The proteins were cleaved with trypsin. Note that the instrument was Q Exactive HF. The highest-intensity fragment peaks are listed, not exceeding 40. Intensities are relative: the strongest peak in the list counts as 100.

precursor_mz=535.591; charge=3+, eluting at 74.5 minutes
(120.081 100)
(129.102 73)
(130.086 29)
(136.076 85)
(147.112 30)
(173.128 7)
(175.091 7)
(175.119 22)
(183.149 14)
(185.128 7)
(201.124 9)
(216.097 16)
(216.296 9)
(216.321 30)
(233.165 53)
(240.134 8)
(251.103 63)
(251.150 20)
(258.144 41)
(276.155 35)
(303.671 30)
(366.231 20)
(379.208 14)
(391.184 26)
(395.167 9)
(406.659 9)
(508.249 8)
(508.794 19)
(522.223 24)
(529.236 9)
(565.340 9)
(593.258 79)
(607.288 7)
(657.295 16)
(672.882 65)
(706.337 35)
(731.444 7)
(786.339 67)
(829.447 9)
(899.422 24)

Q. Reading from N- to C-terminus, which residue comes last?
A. K (lysine).

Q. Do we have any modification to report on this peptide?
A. The answer is no.

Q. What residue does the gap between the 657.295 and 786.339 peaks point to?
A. Between the peaks lies a gap of 129.044, matching glutamate (E), for which the residue mass is 129.043.

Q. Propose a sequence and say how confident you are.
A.
1) DYLHQELLAMDEK - 0.99

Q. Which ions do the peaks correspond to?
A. 136.076 (immonium Y); 593.258 (y5+); 129.102 (y1-H2O+); 786.339 (b6+); 251.103 (a2+); 258.144 (y2-H2O+); 706.337 (y6+); 276.155 (y2+); 147.112 (y1+); 130.086 (y1-NH3+); 391.184 (y3+); 522.223 (y4+); 899.422 (b7+); 251.150 (LH internal); 657.295 (b5+); 379.208 (LHQ internal); 395.167 (HQE internal); 529.236 (b4+); 508.249 (LHQE internal); 607.288 (y10++); 185.128 (LA internal)

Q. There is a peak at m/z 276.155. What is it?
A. m/z 276.155 is identified as y2+, representing the last 2 residues (EK), charge 1+.

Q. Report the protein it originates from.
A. Phosphoglucomutase (IGS65_002860, A0AAX1K4R5), residues 18 to 30.

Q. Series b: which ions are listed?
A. b4, b5, b6 and b7.